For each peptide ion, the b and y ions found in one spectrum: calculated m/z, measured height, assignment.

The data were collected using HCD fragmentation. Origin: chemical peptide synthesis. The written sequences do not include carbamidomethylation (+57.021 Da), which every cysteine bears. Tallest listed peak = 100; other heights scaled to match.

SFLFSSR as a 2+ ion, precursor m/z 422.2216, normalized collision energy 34
175.119 17 y1
235.108 40 b2
262.151 5 y2
348.192 5 b3
349.183 33 y3
496.251 85 y4
609.336 100 y5
756.404 2 y6

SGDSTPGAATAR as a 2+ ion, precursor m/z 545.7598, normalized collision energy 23
145.061 1 b2
175.119 1 y1
246.156 1 y2
260.088 11 b3
322.180 7 y7++
347.120 5 b4
347.204 2 y3
372.704 2 y8++
416.220 1 y9++
418.241 3 y4
448.167 22 b5
473.733 1 y10++
489.278 1 y5
502.244 1 y11++
602.242 1 b7
643.352 100 y7
673.279 1 b8
744.400 8 y8
831.432 6 y9
845.364 1 b10
946.459 1 y10

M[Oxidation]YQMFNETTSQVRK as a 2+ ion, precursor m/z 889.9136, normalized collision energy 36
147.113 10 y1
303.214 11 y2
311.106 37 b2
439.165 100 b3
570.205 10 b4
718.421 12 y6
819.468 65 y7
948.511 30 y8
1062.554 70 y9
1209.622 66 y10
1340.663 51 y11

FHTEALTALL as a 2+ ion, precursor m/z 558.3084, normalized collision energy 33
132.102 53 y1
245.186 60 y2
285.135 20 b2
386.182 9 b3
400.701 9 b7++
436.219 5 b8++
515.225 10 b4
586.262 47 b5
699.346 40 b6
800.394 48 b7
871.431 100 b8
984.515 12 b9

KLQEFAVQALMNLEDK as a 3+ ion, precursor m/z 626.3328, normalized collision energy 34
147.113 20 y1
242.186 4 b2
262.140 22 y2
323.682 3 b5++
370.245 4 b3
391.182 15 y3
408.734 8 b7++
431.721 3 y7++
472.764 6 b8++
499.287 12 b4
504.266 18 y4
508.282 10 b9++
616.321 2 y11++
618.309 43 y5
646.356 22 b5
717.393 100 b6
743.908 4 b13++
749.350 89 y6
816.461 57 b7
862.434 44 y7
933.471 56 y8
944.520 16 b8
1015.557 22 b9
1061.530 13 y9
1128.641 3 b10
1160.598 2 y10